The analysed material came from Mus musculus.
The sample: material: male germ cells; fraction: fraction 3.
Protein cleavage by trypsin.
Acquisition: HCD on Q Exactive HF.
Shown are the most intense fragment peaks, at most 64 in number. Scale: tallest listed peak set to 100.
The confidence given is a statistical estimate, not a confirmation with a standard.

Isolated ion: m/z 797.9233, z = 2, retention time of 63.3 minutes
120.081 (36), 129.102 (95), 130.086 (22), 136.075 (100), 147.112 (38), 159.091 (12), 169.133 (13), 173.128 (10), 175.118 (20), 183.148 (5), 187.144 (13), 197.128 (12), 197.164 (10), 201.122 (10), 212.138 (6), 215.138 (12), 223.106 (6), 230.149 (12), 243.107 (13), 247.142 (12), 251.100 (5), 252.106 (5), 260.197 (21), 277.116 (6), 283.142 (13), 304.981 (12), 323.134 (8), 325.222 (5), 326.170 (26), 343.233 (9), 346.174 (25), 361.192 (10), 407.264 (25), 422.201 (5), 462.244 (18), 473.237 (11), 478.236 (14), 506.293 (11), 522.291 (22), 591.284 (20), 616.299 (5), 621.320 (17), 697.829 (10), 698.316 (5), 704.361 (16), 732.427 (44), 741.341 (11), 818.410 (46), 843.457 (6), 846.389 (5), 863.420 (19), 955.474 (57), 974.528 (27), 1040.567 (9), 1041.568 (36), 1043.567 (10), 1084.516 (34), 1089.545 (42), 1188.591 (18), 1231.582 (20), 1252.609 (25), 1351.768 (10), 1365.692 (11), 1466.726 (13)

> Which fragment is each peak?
{"y1 +K": 147.112, "y2 +L": 260.197, "y3 +F": 407.264, "y4 +D": 522.291, "y6 +PI": 732.427, "y8 +NQ": 974.528, "y9 +N[+0.9840]": 1089.545, "y10 +Y": 1252.609, "y11 +L": 1365.692, "y12 +T": 1466.726, "b2 +KT": 230.149, "b3 +L": 343.233, "b4 +Y": 506.293, "b5 +N[+0.9840]": 621.320, "b7 +NQ": 863.420, "b10 +PID": 1188.591, "y1-H2O": 129.102, "y1-NH3": 130.086, "y7-NH3": 843.457, "b2-H2O": 212.138, "b3-H2O": 325.222, "b7-NH3": 846.389, "internal TL-CO": 187.144, "internal TL-H2O": 197.128, "internal TL": 215.138, "internal NQ": 243.107, "internal PID": 326.170, "internal PIDF": 473.237, "imm F": 120.081, "imm Y": 136.075}

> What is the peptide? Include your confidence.
KTLYN[+0.9840]NQPIDFLK
Posterior probability: 99%

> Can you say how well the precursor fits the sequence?
-5.1 ppm, based on a calculated m/z of 797.9274.

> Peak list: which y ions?
y1, y2, y3, y4, y6, y8, y9, y10, y11 and y12.

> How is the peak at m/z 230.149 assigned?
m/z 230.149 is b2: the first 2 residues (KT), charge 1+.